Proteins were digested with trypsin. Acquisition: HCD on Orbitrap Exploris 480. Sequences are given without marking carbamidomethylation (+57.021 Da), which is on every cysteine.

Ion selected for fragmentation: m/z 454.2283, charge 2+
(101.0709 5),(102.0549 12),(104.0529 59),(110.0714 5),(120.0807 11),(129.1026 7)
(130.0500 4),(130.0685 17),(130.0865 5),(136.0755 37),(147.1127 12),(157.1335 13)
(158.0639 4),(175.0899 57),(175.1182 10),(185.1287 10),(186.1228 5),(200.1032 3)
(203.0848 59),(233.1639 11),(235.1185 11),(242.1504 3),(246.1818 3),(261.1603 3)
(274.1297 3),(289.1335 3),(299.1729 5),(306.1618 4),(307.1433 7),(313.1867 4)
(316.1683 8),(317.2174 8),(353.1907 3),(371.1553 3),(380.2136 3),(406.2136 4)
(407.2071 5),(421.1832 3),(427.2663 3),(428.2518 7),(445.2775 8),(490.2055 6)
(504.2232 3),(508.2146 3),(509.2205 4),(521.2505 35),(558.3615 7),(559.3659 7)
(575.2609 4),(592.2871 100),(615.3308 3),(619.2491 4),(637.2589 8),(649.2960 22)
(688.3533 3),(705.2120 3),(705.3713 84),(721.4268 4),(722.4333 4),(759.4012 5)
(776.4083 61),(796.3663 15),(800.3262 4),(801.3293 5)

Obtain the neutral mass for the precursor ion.
That works out to 906.442 Da: (m/z − 1.00728) × 2.

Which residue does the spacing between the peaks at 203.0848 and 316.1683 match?
A residue mass of 113.0841, that of leucine or isoleucine (L/I), matches the observed gap of 113.0835.

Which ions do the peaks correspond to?
175.1182 is y1 +R, 306.1618 is y2 +M, 407.2071 is y3 +T, 521.2505 is y4 +N, 592.2871 is y5 +A, 705.3713 is y6 +I, 353.1907 is y6²⁺, 776.4083 is y7 +A, 203.0848 is b2 +MA, 316.1683 is b3 +I, 289.1335 is y2-NH3, 504.2232 is y4-NH3, 575.2609 is y5-NH3, 175.0899 is a2, 157.1335 is int. AI-CO, 185.1287 is int. AI, 299.1729 is int. IAN, 104.0529 is immonium M

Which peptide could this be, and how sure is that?
1) MAIANTMR, very high, 99%
Probably mixed in: HPGESEYLQAVK/3 at m/z 453.23, with 147.1127 is y1, 235.1185 is b2, 246.1818 is y2, 317.2174 is y3, 421.1832 is b4, 445.2775 is y4, 508.2146 is b5, 558.3615 is y5, 637.2589 is b6, 721.4268 is y6, 800.3262 is b7